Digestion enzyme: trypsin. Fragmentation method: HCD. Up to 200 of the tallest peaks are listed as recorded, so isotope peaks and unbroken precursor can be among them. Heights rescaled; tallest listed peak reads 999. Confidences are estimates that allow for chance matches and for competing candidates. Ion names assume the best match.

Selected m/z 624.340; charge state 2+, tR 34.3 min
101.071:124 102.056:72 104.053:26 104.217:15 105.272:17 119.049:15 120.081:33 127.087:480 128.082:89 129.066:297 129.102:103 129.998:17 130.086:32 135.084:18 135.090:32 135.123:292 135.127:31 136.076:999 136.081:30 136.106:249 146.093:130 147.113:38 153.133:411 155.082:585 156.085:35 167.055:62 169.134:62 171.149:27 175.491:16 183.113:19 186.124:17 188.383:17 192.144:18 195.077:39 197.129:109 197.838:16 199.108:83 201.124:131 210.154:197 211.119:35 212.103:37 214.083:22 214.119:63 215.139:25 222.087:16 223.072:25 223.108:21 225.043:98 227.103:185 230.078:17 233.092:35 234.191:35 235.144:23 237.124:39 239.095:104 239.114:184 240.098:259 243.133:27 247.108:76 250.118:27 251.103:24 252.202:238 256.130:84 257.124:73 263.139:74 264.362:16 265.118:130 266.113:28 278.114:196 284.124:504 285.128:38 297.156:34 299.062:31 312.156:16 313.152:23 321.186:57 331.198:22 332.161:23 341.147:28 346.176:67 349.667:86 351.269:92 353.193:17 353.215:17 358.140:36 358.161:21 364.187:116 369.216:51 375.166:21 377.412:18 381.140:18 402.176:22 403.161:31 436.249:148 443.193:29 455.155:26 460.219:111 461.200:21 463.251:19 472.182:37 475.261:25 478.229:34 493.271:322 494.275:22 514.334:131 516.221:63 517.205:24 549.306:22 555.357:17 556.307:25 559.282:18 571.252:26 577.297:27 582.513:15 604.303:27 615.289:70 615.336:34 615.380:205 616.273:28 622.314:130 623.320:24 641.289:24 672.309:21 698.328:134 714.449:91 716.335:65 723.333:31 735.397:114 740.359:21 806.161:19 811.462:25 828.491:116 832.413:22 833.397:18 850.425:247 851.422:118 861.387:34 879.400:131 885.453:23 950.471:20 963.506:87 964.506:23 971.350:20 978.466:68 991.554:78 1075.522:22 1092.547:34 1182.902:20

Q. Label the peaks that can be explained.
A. 153.133 -> y1; 252.202 -> y2; 351.269 -> y3; 514.334 -> y4; 615.380 -> y5; 714.449 -> y6; 828.491 -> y7; 991.554 -> y8; 257.124 -> b2; 135.123 -> y1-H2O; 136.106 -> y1-NH3; 234.191 -> y2-H2O; 811.462 -> y7-NH3; 239.114 -> b2-H2O; 240.098 -> b2-NH3; 402.176 -> b3-H2O; 403.161 -> b3-NH3; 516.221 -> b4-H2O; 517.205 -> b4-NH3; 615.289 -> b5-H2O; 616.273 -> b5-NH3; 716.335 -> b6-H2O; 879.400 -> b7-H2O; 978.466 -> b8-H2O; 101.071 -> a1; 615.336 -> prec-H2O(2+); 346.176 -> internal VTY-H2O; 364.187 -> internal VTY; 478.229 -> internal YNVT; 136.076 -> immonium Y

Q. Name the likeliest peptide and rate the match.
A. {"QQYNVTYVVK[Label:13C(6)]": "secure, 99%"}